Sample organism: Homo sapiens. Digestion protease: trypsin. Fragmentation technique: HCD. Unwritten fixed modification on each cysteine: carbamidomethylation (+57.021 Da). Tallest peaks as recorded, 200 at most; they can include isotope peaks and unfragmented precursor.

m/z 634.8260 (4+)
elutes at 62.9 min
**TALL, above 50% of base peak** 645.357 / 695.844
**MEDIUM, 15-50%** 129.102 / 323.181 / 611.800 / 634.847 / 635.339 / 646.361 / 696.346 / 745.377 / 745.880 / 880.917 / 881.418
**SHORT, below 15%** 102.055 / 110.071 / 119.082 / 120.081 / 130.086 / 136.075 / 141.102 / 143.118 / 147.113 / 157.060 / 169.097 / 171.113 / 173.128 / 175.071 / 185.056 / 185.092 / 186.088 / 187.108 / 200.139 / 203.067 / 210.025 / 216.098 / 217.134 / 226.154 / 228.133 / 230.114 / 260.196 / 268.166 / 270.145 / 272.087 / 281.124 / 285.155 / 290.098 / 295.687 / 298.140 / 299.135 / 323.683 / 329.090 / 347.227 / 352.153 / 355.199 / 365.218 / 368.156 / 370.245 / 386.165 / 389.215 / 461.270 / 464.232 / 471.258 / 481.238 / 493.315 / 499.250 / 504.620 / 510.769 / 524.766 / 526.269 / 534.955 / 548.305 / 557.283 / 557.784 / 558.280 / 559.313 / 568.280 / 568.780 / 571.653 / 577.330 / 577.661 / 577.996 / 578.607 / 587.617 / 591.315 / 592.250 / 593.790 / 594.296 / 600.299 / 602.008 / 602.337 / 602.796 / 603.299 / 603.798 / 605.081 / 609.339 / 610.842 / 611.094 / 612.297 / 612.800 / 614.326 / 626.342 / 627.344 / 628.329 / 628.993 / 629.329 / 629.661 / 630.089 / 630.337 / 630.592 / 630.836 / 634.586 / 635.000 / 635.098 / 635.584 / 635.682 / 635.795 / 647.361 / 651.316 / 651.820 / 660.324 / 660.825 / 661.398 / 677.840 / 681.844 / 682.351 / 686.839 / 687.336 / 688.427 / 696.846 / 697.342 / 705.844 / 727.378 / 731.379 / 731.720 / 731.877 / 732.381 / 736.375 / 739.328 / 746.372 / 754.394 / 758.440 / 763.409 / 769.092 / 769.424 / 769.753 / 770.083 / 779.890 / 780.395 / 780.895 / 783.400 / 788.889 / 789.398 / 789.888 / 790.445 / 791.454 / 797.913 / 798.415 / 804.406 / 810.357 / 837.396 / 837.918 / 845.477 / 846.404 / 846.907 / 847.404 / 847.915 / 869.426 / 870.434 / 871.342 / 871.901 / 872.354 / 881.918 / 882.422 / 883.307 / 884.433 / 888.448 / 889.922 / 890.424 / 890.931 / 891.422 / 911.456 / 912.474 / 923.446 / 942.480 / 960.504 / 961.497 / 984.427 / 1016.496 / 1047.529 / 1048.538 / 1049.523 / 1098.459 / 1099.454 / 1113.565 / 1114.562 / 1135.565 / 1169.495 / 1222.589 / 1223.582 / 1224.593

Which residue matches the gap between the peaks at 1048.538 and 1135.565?
The gap amounts to 87.027; the matching residue is serine (S) at residue mass 87.032.

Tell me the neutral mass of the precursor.
The expression (m/z − 1.00728) × 4 evaluates to 2535.275 Da.

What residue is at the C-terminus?
K = lysine.

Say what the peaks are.
147.113 y1; 260.196 y2; 347.227 y3; 461.270 y4; 548.305 y5; 645.357 y6; 323.181 y6++; 758.440 y7; 845.477 y8; 960.504 y9; 1047.529 y10; 471.258 b4; 783.400 b8; 911.456 b9; 1048.538 b10; 524.766 b10++; 1135.565 b11; 568.280 b11++; 1222.589 b12; 611.800 b12++; 660.324 b13++; 695.844 b14++; 464.232 b14+++; 745.377 b15++; 788.889 b16++; 526.269 b16+++; 846.404 b17++; 889.922 b18++; 129.102 y1-H2O; 130.086 y1-NH3; 627.344 y6-H2O; 628.329 y6-NH3; 942.480 y9-H2O; 804.406 y16-H2O++; 298.140 b3-NH3; 602.796 b12-H2O++; 651.316 b13-H2O++; 651.820 b13-NH3++; 686.839 b14-H2O++; 736.375 b15-H2O++; 779.890 b16-H2O++; 837.396 b17-H2O++; 880.917 b18-H2O++; 141.102 internal PA-CO; 143.118 internal AV-CO; 157.060 internal SS-H2O; 169.097 internal PA; 171.113 internal AV; 175.071 internal SS; 185.056 internal SD-H2O; 185.092 internal PS; 187.108 internal VS; 203.067 internal SD; 216.098 internal NT; 268.166 internal PAV; 272.087 internal SDS-H2O; 281.124 internal PSN-H2O; 290.098 internal SDS; 299.135 internal PSN; 355.199 internal SPAV; 386.165 internal PSNS; 499.250 internal PSNSL; 110.071 H immonium; 323.683 y6++ isotope; 568.780 b11++ isotope; 603.299 b12-H2O++ isotope; 603.798 b12-H2O++ 2nd isotope; 612.297 b12++ isotope; 612.800 b12++ 2nd isotope; 629.329 y6-NH3 isotope; 646.361 y6 isotope; 647.361 y6 2nd isotope; 660.825 b13++ isotope; 687.336 b14-H2O++ isotope; 696.346 b14++ isotope; 696.846 b14++ 2nd isotope; 697.342 b14++ 3rd isotope; 745.880 b15++ isotope; 780.395 b16-H2O++ isotope; 780.895 b16-H2O++ 2nd isotope; 789.398 b16++ isotope; 846.907 b17++ isotope; 847.404 b17++ 2nd isotope; 881.418 b18-H2O++ isotope; 881.918 b18-H2O++ 2nd isotope; 882.422 b18-H2O++ 3rd isotope; 890.424 b18++ isotope; 890.931 b18++ 2nd isotope; 1223.582 b12 isotope; 1224.593 b12 2nd isotope

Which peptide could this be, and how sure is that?
VNTRAGPSQHSSPAVSDSLPSNSLK (99%)